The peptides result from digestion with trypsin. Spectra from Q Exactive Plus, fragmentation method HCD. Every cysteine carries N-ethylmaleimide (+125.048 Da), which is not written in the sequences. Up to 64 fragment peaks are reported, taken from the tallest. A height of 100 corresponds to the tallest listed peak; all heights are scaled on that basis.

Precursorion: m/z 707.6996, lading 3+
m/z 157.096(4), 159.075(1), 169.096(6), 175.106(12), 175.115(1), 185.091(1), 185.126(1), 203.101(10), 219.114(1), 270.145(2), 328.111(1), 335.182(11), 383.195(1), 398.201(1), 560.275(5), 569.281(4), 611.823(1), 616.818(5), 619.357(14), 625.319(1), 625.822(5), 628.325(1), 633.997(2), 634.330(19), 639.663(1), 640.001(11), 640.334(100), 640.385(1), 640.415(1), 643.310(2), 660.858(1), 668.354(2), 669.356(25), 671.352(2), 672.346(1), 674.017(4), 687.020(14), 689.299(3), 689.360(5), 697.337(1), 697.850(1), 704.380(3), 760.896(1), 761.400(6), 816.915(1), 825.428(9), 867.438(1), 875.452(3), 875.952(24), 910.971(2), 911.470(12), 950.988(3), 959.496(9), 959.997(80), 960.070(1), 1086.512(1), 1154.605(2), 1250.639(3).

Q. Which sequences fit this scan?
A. TTPATQNSR(+10)PSSTIPQSTAR(+10) - confident

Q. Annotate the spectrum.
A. int PA at 169.096; a2 at 175.106; b2-H2O at 185.091; y1 at 185.126; b2 at 203.101; int TPA at 270.145; y6++ at 335.182; int PATQ at 398.201; y18+++ at 640.334; y12++ at 660.858; y6 at 669.356; y19+++ at 674.017; y13++ at 704.380; y14++ at 761.400; y15-NH3++ at 816.915; y15++ at 825.428; y16-NH3++ at 867.438; y16++ at 875.952; y17++ at 911.470; y18-H2O++ at 950.988; y18++ at 959.997; y11 at 1154.605